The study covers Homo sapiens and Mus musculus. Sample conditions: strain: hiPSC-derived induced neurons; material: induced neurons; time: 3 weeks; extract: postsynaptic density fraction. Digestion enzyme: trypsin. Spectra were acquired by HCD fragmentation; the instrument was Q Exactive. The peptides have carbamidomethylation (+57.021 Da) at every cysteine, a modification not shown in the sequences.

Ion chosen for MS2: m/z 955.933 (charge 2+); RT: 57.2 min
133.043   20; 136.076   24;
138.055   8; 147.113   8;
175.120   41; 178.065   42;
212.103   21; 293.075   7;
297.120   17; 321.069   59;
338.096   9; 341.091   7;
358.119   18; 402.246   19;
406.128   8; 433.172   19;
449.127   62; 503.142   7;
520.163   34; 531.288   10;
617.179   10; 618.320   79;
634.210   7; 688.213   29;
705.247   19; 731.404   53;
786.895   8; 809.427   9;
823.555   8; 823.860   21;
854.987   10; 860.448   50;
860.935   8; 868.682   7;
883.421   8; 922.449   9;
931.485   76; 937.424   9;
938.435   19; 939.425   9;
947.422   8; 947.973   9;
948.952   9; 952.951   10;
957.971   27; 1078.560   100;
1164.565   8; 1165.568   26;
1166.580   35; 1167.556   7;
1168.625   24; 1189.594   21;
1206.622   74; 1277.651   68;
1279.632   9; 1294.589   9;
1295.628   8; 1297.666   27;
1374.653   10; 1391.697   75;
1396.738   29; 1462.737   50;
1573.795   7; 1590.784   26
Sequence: CCQANAQFAEISENLR 99%
Molecular formula: C77H123N25O28S2
Observed mass: 1909.851 Da
Fragment annotation:
133.043   20 [a1]; 136.076   24 [n/a];
138.055   8 [n/a]; 147.113   8 [n/a];
175.120   41 [y1]; 178.065   42 [n/a];
212.103   21 [n/a]; 293.075   7 [a2];
297.120   17 [n/a]; 321.069   59 [b2];
338.096   9 [n/a]; 341.091   7 [n/a];
358.119   18 [n/a]; 402.246   19 [y3];
406.128   8 [n/a]; 433.172   19 [n/a];
449.127   62 [b3]; 503.142   7 [b4-NH3];
520.163   34 [b4]; 531.288   10 [y4];
617.179   10 [b5-NH3]; 618.320   79 [y5];
634.210   7 [b5]; 688.213   29 [b6-NH3];
705.247   19 [b6]; 731.404   53 [y6];
786.895   8 [y14-H2O 2+]; 809.427   9 [n/a];
823.555   8 [n/a]; 823.860   21 [n/a];
854.987   10 [n/a]; 860.448   50 [y7];
860.935   8 [n/a]; 868.682   7 [n/a];
883.421   8 [n/a]; 922.449   9 [n/a];
931.485   76 [y8]; 937.424   9 [n/a];
938.435   19 [n/a]; 939.425   9 [n/a];
947.422   8 [prec-NH3 2+]; 947.973   9 [n/a];
948.952   9 [n/a]; 952.951   10 [n/a];
957.971   27 [n/a]; 1078.560   100 [y9];
1164.565   8 [n/a]; 1165.568   26 [n/a];
1166.580   35 [n/a]; 1167.556   7 [n/a];
1168.625   24 [n/a]; 1189.594   21 [y10-NH3];
1206.622   74 [y10]; 1277.651   68 [y11];
1279.632   9 [n/a]; 1294.589   9 [n/a];
1295.628   8 [n/a]; 1297.666   27 [n/a];
1374.653   10 [y12-NH3]; 1391.697   75 [y12];
1396.738   29 [n/a]; 1462.737   50 [y13];
1573.795   7 [n/a]; 1590.784   26 [y14]